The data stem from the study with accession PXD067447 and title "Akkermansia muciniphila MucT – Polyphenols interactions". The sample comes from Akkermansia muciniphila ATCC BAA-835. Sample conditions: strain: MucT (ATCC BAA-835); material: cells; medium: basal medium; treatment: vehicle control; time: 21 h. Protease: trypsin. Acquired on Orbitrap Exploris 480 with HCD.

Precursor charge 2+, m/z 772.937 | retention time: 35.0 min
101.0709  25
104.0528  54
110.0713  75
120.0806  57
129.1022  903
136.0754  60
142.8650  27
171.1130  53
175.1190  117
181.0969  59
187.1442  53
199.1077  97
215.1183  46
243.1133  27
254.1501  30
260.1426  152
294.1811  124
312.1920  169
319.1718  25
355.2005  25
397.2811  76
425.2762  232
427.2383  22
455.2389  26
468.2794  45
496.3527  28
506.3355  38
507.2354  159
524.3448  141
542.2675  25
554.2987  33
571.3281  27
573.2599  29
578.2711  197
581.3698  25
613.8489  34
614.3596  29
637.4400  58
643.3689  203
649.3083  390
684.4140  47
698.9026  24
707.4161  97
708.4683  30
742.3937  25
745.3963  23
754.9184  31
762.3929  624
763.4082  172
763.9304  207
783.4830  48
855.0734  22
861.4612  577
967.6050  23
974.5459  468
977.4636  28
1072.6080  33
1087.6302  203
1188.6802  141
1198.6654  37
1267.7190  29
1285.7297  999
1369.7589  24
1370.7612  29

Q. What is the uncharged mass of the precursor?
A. The value is 1543.859 Da, the product of (m/z − 1.00728) and 2.

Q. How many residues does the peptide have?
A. The peptide has 15 residues.

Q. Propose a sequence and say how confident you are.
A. MKPTLLVLAAGMGSR 99%

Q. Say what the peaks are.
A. 104.0528 [immonium M], 171.1130 [int(PT-CO)], 175.1190 [y1], 181.0969 [int(PT-H2O)], 199.1077 [int(PT)], 243.1133 [b2-NH3], 260.1426 [b2], 294.1811 [int(PTL-H2O)], 312.1920 [int(PTL)], 319.1718 [y3], 397.2811 [int(LVLA)], 425.2762 [int(PTLL)], 507.2354 [y5], 524.3448 [int(PTLLV)], 554.2987 [b5-NH3], 571.3281 [b5], 578.2711 [y6], 613.8489 [b12++], 643.3689 [y13++], 649.3083 [y7], 684.4140 [b6], 698.9026 [y14-NH3++], 707.4161 [y14++], 762.3929 [y8], 763.9304 [precursor-H2O++], 783.4830 [b7], 861.4612 [y9], 967.6050 [b9], 974.5459 [y10], 1087.6302 [y11], 1188.6802 [y12], 1267.7190 [y13-H2O], 1285.7297 [y13], 1370.7612 [b14]

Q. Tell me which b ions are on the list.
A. b2, b5, b6, b7, b9, b12 and b14.

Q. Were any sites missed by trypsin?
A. Missed cleavages: none.